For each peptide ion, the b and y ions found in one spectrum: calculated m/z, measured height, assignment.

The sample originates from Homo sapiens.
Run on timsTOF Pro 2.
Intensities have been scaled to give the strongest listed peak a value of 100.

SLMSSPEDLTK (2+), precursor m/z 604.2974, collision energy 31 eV
201.123 16 (b2)
332.164 12 (b3)
361.245 17 (y3)
419.196 10 (b4)
476.271 11 (y4)
506.228 9 (b5)
605.314 5 (y5)
702.367 84 (y6)
732.323 11 (b7)
789.399 81 (y7)
876.431 100 (y8)
960.434 5 (b9)
1007.471 90 (y9)
1120.555 10 (y10)

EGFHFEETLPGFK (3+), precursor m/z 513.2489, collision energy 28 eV
224.631 22 (y4 2+)
294.181 14 (y2)
351.203 26 (y3)
374.158 16 (b6 2+)
396.219 15 (y7 2+)
438.680 11 (b7 2+)
448.255 100 (y4)
471.199 22 (b4)
561.340 18 (y5)
602.803 12 (y10 2+)
618.267 16 (b5)
662.387 20 (y6)
676.338 16 (y11 2+)
704.848 17 (y12 2+)
747.310 19 (b6)
791.430 13 (y7)
876.352 9 (b7)
920.472 8 (y8)
977.400 10 (b8)
1067.541 8 (y9)

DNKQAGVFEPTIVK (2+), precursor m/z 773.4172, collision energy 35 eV
246.181 44 (y2)
359.265 9 (y3)
460.313 32 (y4)
486.231 70 (b4)
557.268 58 (b5)
557.366 90 (y5)
614.289 48 (b6)
686.408 100 (y6)
713.358 43 (b7)
833.477 61 (y7)
860.426 68 (b8)
932.545 71 (y8)
989.469 31 (b9)
989.567 90 (y9)
1060.604 21 (y10)
1187.569 38 (b11)
1188.662 28 (y11)
1300.653 68 (b12)
1316.757 24 (y12)

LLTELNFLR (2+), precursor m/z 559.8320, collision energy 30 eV
227.175 25 (b2)
288.203 27 (y2)
328.223 29 (b3)
435.271 32 (y3)
457.266 25 (b4)
549.314 31 (y4)
662.398 100 (y5)
791.441 86 (y6)
892.489 89 (y7)
1005.573 9 (y8)

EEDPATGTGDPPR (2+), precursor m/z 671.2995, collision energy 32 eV
259.092 28 (b2)
272.172 26 (y2)
369.224 93 (y3)
374.119 40 (b3)
471.172 15 (b4)
484.251 37 (y4)
541.273 49 (y5)
542.209 29 (b5)
642.321 37 (y6)
643.257 29 (b6)
699.342 100 (y7)
700.278 14 (b7)
800.390 84 (y8)
801.326 57 (b8)
858.348 15 (b9)
871.427 23 (y9)
968.480 52 (y10)
973.375 23 (b10)
1070.427 17 (b11)
1083.506 23 (y11)

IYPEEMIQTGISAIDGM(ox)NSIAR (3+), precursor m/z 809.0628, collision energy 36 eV
496.745 86 (y9 2+)
532.264 89 (y10 2+)
560.315 52 (y5)
575.780 100 (y11 2+)
707.350 46 (y6)
763.333 53 (b6)
764.372 19 (y7)
775.386 59 (y15 2+)
876.417 48 (b7)
879.399 78 (y8)
992.483 12 (y9)
1004.476 23 (b8)
1063.520 22 (y10)
1105.523 78 (b9)
1150.552 43 (y11)
1162.545 27 (b10)
1320.658 37 (y13)

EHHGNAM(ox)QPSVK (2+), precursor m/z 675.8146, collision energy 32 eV
430.266 46 (y4)
646.269 49 (b6)
890.440 61 (y8)
921.363 100 (b8)
1084.520 61 (y10)

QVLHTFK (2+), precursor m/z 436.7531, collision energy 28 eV
294.181 78 (y2)
395.229 56 (y3)
478.277 20 (b4)
532.288 41 (y4)
645.372 100 (y5)
726.393 53 (b6)
744.440 37 (y6)

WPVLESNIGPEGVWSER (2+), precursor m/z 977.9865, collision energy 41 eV
383.208 84 (b3)
496.292 50 (b4)
625.334 76 (b5)
712.366 65 (b6)
733.363 80 (y6)
939.493 67 (b8)
959.458 100 (y8)
996.515 84 (b9)
1016.480 52 (y9)
1129.564 49 (y10)
1243.607 49 (y11)
1459.681 67 (y13)
1564.779 27 (b14)

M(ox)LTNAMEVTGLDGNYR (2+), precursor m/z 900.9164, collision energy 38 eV
362.174 100 (b3)
476.217 69 (b4)
509.247 53 (y4)
547.254 14 (b5)
624.274 44 (y5)
737.358 24 (y6)
794.379 56 (y7)
807.338 26 (b7)
895.427 53 (y8)
906.406 39 (b8)
994.495 11 (y9)
1123.538 24 (y10)
1177.559 66 (b11)
1292.586 66 (b12)
1540.706 93 (y14)

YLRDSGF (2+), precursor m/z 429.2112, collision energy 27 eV
223.108 14 (y2)
277.155 1 (b2)
425.167 4 (y4)
433.256 3 (b3)
548.283 18 (b4)
581.268 49 (y5)
635.315 19 (b5)
692.336 100 (b6)
694.352 72 (y6)

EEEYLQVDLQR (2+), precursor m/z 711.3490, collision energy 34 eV
259.092 7 (b2)
303.178 7 (y2)
388.135 10 (b3)
416.262 13 (y3)
531.289 35 (y4)
551.198 12 (b4)
630.357 32 (y5)
664.282 8 (b5)
758.416 100 (y6)
792.341 12 (b6)
871.500 24 (y7)
891.409 7 (b7)
1006.436 6 (b8)
1034.563 13 (y8)
1119.521 8 (b9)
1163.605 12 (y9)